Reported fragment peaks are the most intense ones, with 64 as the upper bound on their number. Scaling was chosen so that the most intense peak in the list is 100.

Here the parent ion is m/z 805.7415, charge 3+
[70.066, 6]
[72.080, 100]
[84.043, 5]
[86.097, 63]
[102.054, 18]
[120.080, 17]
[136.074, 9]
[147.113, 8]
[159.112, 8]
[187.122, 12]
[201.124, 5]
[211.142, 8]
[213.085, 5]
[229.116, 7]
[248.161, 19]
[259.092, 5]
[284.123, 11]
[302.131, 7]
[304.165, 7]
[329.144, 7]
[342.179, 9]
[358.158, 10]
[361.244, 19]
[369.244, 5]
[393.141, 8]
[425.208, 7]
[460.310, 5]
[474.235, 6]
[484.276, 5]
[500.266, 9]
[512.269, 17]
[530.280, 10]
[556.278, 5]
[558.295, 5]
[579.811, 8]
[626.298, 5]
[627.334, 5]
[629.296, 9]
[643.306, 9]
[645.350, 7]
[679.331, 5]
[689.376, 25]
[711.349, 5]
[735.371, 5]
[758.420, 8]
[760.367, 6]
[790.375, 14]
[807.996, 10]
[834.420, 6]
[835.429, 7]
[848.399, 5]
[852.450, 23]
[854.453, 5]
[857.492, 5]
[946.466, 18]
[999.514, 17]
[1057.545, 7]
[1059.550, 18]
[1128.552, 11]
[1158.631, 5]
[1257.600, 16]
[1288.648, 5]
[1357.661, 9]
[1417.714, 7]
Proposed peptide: VSDPIMFGVIVEEFYNDVLTK (prob. 99%)
Formula: C112H171N23O34S; Theoretical neutral mass: 2414.2080 Da; Precursor error: -2.2 ppm; Share of listed intensity explained: 80%; Bonds covered: 15 of 20; Organism: Pseudomonas putida; Precursor neutral mass: 2414.203 Da; Order taken from the database: V1-D3, P4-I5, G8-V9, N16-D17
Peak identities:
immonium V	72.080
immonium L/I	86.097
y6	689.376
y7	852.450
y3	361.244
y2	248.161
immonium E	102.054
b9	946.466
b10	1059.550
immonium F	120.080
b5	512.269
y8	999.514
y10	1257.600
b7	790.375
y9	1128.552
b3-H2O	284.123
internal VEE	358.158
y10++	629.296
immonium Y	136.074
b6	643.306
y8++	500.266
y1	147.113
a2	159.112
internal YND	393.141
internal PI	211.142
y7-NH3	835.429
internal NDV	329.144
internal VE	229.116
y18++	1057.545
b3	302.131
internal FGV	304.165
y7-H2O	834.420
immonium P	70.066
y12++	735.371
b11	1158.631
internal VE-CO	201.124
internal EE	259.092
y4	460.310
a5	484.276
immonium E-H2O	84.043
internal DP	213.085
y9-NH3++	556.278

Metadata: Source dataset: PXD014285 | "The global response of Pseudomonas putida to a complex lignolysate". The sample was sourced from Pseudomonas putida KT2440. Proteins were cut into peptides with trypsin. Mass spectrometer used: 6550 iFunnel Q-TOF LC/MS.